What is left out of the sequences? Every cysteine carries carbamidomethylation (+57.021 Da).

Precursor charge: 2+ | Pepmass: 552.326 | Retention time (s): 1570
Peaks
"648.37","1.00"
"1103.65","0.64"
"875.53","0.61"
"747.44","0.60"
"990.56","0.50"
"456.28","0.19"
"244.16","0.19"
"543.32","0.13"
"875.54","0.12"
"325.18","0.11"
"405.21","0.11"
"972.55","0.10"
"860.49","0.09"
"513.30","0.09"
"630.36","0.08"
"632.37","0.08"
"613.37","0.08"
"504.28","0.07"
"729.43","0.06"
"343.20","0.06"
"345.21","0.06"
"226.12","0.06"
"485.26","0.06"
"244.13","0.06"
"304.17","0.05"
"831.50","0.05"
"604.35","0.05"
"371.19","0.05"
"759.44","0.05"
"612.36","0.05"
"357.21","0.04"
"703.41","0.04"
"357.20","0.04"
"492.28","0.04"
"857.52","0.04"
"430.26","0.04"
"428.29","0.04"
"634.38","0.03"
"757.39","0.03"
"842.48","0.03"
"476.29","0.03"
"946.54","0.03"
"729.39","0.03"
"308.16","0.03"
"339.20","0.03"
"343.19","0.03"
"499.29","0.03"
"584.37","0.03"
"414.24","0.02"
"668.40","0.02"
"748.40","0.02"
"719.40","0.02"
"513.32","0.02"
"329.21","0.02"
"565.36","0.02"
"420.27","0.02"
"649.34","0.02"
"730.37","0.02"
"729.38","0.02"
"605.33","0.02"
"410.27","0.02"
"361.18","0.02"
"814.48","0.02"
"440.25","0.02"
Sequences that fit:
#1 IDKVGVFTPK (high)
PTMs: none
Molecular formula: C52H86N12O14
Share of listed intensity explained: 77%
Backbone bonds with an ion: 8 of 9
Taxon: Caulobacter vibrioides
Measured neutral mass: 1102.637 Da
Identified fragments:
int. DK	244.13
y2	244.16
int. GVF	304.17
a3	329.21
b3-H2O	339.20
int. DKV	343.20
y3	345.21
b3	357.21
int. GVFT	405.21
a4	428.29
b4	456.28
y4	492.28
b5	513.30
precursor-H2O^2+	543.32
y6-H2O	630.36
y6	648.37
y7-H2O	729.43
y7	747.44
b7	759.44
b8-H2O	842.48
y8-H2O	857.52
b8	860.49
y8	875.53
y9-H2O	972.55
y9	990.56
precursor	1103.65

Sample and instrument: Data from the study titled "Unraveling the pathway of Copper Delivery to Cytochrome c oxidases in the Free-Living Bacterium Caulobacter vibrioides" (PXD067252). Sample source (organism): Caulobacter vibrioides NA1000. Experimental condition: strain: NA1000; material: whole cells. Protein cleavage by trypsin. MS used: timsTOF Pro.